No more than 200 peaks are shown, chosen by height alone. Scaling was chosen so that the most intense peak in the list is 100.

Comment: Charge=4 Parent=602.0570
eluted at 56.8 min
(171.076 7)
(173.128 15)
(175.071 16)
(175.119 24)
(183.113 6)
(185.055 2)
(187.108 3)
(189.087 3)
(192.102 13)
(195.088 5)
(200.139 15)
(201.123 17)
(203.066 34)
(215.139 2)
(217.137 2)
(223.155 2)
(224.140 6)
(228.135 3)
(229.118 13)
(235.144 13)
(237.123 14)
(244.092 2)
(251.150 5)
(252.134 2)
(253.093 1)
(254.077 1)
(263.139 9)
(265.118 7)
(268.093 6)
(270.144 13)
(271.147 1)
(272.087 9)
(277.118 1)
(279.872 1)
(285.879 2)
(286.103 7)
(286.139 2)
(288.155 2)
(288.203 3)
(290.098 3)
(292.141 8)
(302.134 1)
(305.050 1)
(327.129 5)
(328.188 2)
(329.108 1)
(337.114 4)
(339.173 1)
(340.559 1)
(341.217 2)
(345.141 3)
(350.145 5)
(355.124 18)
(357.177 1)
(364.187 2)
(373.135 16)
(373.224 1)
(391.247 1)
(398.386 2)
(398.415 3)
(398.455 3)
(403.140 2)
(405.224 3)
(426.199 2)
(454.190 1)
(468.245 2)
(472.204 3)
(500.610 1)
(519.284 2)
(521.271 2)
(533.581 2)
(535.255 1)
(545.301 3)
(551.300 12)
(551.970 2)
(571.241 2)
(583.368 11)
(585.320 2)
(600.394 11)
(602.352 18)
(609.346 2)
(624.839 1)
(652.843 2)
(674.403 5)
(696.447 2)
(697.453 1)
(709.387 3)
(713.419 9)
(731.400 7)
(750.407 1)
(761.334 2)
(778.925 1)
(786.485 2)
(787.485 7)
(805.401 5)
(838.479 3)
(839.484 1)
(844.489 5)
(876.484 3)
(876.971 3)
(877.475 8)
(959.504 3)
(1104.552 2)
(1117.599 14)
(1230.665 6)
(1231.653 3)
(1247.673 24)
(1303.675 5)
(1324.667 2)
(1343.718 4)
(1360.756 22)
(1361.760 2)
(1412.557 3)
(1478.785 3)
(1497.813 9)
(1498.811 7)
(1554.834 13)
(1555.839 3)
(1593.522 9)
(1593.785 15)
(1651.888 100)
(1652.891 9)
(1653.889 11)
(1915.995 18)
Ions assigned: {"175.119": "y1 +R", "600.394": "y5", "1247.673": "y10", "1360.756": "y11 +L", "1497.813": "y12 +H", "1554.834": "y13 +G", "1651.888": "y14 +P", "551.300": "y14^3+", "876.971": "y15^2+ +T", "1915.995": "y16 +Y", "203.066": "b2 +SD", "290.098": "b3 +S", "583.368": "y5-NH3", "696.447": "y6-NH3", "1343.718": "y11-NH3", "185.055": "b2-H2O", "272.087": "b3-H2O", "373.135": "b4-H2O", "472.204": "b5-H2O", "175.071": "a2", "171.076": "int ST-H2O", "173.128": "int TV-CO", "183.113": "int TV-H2O", "189.087": "int ST", "195.088": "int GH", "201.123": "int TV", "215.139": "int TL", "223.155": "int HL-CO", "235.144": "int VY-CO", "237.123": "int YT-CO", "251.150": "int HL", "263.139": "int VY", "265.118": "int YT", "270.144": "int STV-H2O", "288.155": "int STV", "292.141": "int PGH", "364.187": "int TVY", "405.224": "int PGHL", "271.147": "int STV-H2O isotope", "697.453": "y6-NH3 isotope", "1361.760": "y11 isotope", "1498.811": "y12 isotope", "1555.839": "y13 isotope", "1652.891": "y14 isotope", "1653.889": "y14 2nd isotope"}
Call: SDSTVYTPGHLC(+57.02)C(+57.02)TLIGIVRR [confident, 99%]
Modified residues: carbamidomethylation on C12 and carbamidomethylation on C13 | Chemical formula: C102H169N31O32S2 | Bonds covered: 11 of 20 | Neutral mass: 2404.199 Da

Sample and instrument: The sample was obtained from Schistosoma mansoni. Experimental condition: material: esophageal fragment; time: adult, 45 days after mouse infection. Proteins were digested with trypsin.